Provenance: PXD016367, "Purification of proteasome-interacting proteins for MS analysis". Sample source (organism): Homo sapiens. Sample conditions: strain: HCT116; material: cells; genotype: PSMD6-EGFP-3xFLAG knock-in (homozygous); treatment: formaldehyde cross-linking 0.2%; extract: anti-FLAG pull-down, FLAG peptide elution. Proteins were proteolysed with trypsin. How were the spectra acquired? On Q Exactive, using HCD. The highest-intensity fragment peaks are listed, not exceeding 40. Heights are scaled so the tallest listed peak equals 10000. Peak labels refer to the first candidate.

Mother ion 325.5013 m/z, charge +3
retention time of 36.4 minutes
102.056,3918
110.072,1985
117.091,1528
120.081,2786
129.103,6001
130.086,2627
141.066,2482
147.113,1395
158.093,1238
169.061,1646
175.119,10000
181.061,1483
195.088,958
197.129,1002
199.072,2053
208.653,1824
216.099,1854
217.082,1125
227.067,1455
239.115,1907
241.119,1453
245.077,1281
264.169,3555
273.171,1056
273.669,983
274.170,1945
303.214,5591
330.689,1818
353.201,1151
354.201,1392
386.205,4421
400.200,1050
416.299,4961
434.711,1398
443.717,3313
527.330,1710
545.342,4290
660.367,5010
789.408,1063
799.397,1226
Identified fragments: 175.12 = y1, 303.21 = y2, 416.30 = y3, 208.65 = y3(2+), 545.34 = y4, 273.17 = y4(2+), 660.37 = y5, 330.69 = y5(2+), 789.41 = y6, 527.33 = y4-H2O, 264.17 = y4-H2O(2+), 386.21 = y6-H2O(2+), 443.72 = y7-NH3(2+), 169.06 = b2-NH3, 158.09 = a2, 217.08 = int ED-CO, 227.07 = int ED-H2O, 245.08 = int ED, 102.06 = immonium E
Sequence: ANEDELKR - 99%
Modified residues: none | Formula: C39H67N13O16 | Calculated mass: 973.4829 Da | Precursor error: -0.8 ppm | Cleavages seen: 6 of 7 | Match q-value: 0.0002 | Source protein: 26S proteasome non-ATPase regulatory subunit 6 (PSMD6, Q15008) | Position in protein: 76-83 | Organism: Homo sapiens | Precursor neutral mass: 973.482 Da | Residues whose order the peaks leave open: A1-N2